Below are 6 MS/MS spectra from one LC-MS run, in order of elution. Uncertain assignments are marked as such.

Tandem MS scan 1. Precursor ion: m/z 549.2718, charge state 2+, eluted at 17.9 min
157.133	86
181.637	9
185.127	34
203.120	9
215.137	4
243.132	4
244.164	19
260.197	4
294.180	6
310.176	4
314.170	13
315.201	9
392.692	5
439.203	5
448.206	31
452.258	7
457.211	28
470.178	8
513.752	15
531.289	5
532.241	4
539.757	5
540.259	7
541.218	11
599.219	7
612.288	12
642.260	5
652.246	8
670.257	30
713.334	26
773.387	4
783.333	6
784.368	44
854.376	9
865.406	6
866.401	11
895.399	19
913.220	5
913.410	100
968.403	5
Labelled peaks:
244.164	y2
315.201	y3
452.258	y4
612.288	y5
713.334	y6
784.368	y7
392.692	y7++
913.410	y8
457.211	y8++
513.752	y9++
185.127	b2
314.170	b3
783.333	b7
854.376	b8
895.399	y8-H2O
448.206	y8-H2O++
157.133	a2
540.259	precursor-H2O++
215.137	int IE-CO
243.132	int IE
470.178	int ATC[Carbamidomethyl]H
Best candidate: AIEATC[Carbamidomethyl]HAPK
Conf.: firm
Matched intensity: 77%; Observed mass: 1096.529 Da; Stretches of unproven order: P9-K10

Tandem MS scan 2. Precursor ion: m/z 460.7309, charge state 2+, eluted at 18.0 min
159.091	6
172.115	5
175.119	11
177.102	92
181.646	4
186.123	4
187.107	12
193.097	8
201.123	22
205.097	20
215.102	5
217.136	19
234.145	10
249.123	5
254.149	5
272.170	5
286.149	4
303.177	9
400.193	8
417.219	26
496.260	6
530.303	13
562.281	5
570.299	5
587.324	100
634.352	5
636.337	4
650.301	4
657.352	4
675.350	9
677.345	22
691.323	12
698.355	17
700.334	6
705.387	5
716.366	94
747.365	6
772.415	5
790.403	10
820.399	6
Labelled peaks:
175.119	y1
303.177	y2
417.219	y3
530.303	y4
587.324	y5
716.366	y6
205.097	b2
286.149	y2-NH3
400.193	y3-NH3
570.299	y5-NH3
698.355	y6-H2O
177.102	a2
Best candidate: GFEGLNQR
Conf.: firm
Matched intensity: 65%; Observed mass: 919.447 Da; Stretches of unproven order: G1-F2

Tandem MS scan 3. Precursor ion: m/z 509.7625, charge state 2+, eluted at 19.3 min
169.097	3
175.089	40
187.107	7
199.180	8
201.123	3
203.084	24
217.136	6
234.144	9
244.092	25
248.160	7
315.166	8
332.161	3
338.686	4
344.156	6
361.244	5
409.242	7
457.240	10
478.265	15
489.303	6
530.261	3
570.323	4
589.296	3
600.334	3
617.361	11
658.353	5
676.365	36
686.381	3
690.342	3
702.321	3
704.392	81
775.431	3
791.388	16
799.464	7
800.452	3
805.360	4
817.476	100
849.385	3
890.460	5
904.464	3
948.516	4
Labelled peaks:
478.265	y4
676.365	y6
338.686	y6++
775.431	y7
890.460	y8
244.092	b3
201.123	y2-NH3
658.353	y6-H2O
Best candidate: GADVPTPYAK
Conf.: good
Matched intensity: 19%; Observed mass: 1017.510 Da; Stretches of unproven order: G1-A2, P5-T6, P7-K10

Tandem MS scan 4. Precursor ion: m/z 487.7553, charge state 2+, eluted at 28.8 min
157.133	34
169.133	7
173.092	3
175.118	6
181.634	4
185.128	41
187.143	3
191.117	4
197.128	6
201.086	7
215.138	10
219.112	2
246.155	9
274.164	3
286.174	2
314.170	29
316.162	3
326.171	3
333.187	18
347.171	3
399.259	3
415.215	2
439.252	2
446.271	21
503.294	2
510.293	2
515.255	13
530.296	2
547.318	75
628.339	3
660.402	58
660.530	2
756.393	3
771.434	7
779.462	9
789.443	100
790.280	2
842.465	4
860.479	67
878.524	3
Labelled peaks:
175.118	y1
246.155	y2
515.255	y5
628.339	y6
756.393	y7
219.112	b2
347.171	b3
191.117	a2
Best candidate: AFQLPGDAR
Conf.: fair
Observed mass: 973.496 Da

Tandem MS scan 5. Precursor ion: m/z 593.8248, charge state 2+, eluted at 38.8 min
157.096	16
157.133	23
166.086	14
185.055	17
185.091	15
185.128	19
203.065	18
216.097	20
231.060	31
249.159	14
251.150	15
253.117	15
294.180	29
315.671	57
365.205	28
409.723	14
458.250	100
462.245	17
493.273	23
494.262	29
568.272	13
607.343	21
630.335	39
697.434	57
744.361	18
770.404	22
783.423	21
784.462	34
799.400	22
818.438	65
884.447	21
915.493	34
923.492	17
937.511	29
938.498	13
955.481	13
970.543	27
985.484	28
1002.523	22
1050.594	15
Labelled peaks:
818.438	y8
409.723	y8++
915.493	y9
458.250	y9++
1002.523	y10
185.128	b2
884.447	b9
157.133	a2
294.180	int PPV
Best candidate: ALSPPVDGFVGK
Conf.: tentative
Observed mass: 1185.635 Da

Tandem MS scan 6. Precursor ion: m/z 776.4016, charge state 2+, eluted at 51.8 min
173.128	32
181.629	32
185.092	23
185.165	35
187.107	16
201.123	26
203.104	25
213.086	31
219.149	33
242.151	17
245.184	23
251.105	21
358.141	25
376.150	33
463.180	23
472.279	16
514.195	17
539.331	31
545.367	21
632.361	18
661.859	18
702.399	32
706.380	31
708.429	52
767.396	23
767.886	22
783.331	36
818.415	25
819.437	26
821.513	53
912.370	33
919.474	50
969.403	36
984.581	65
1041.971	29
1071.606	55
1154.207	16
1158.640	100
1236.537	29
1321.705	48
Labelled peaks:
545.367	y4
708.429	y5
821.513	y6
984.581	y7
1071.606	y8
1158.640	y9
1321.705	y10
213.086	b2-H2O
376.150	b3-H2O
463.180	b4-H2O
203.104	a2
767.396	precursor-H2O++
767.886	precursor-NH3++
251.105	int YS
Best candidate: ETYSSYIYK[Carboxymethyl]VLK
Conf.: tentative
Next best: ETYSSYIYKVLK[Carboxymethyl] [speculative]
The doubt is over which residue is modified.
Observed mass: 1550.789 Da

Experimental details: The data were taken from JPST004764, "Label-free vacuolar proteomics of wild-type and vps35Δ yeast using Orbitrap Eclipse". The sample was taken from Saccharomyces cerevisiae. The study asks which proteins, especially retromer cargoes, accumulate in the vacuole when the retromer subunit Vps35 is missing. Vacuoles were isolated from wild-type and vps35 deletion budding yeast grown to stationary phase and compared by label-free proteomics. The sample: strain: BY4741; material: isolated vacuoles; genotype: vps35 deletion; time: stationary phase. Cleaved with trypsin. Spectra were acquired by HCD fragmentation; the instrument was Orbitrap Eclipse.